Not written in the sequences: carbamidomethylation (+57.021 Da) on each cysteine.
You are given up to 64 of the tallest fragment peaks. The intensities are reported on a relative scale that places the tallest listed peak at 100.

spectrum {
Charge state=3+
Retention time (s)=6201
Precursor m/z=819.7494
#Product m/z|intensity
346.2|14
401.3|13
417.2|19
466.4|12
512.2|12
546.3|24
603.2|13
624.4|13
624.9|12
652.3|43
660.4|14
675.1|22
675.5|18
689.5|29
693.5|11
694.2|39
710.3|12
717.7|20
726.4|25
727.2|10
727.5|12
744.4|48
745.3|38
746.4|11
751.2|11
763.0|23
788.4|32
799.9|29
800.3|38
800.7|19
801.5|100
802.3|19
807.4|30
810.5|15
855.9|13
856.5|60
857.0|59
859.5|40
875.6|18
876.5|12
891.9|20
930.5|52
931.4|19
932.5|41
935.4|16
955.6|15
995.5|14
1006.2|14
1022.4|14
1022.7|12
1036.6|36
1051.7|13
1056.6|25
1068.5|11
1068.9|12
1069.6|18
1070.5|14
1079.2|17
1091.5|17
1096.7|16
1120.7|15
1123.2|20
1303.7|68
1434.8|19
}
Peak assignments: y3 346.2 | y4 417.2 | y5 546.3 | y6 675.1 | y7 788.4 | b14(2+) 800.3 | y8 859.5 | b16(2+) 891.9 | y9 930.5 | y9 13C 931.4 | a8 955.6 | b19(2+) or y19-H2O(2+) 1056.6 | b9 1096.7 | b20(2+) 1120.7 | y20(2+) 1123.2
Proposed peptides: {"LVDQLREELSESQAALEEAQAK": 0.99}
Modified residues: none
Theoretical neutral mass: 2456.2395 Da
Error: -5.3 ppm
Cleavages seen: 10 of 21
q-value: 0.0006
Protein match: C2 NT-type domain-containing protein (AB1Y20_021523, A0AB34JMA9)
Position in protein: 490-511
Taxon: Prymnesium parvum
Neutral mass: 2456.226 Da
Order not fixed by the main ion series: L1-V2, D3-L9, S10-Q13, A21-K22

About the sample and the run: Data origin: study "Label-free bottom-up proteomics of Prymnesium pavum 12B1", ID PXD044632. This sample is of Prymnesium parvum origin. The sample: strain: 12B1; material: lyophilized cell pellet; extract: tryptic peptides (urea/SDS lysate). The digesting enzyme was trypsin. Acquisition: CID on Orbitrap Fusion. MS2 resolution: low (0.5 m/z tolerance).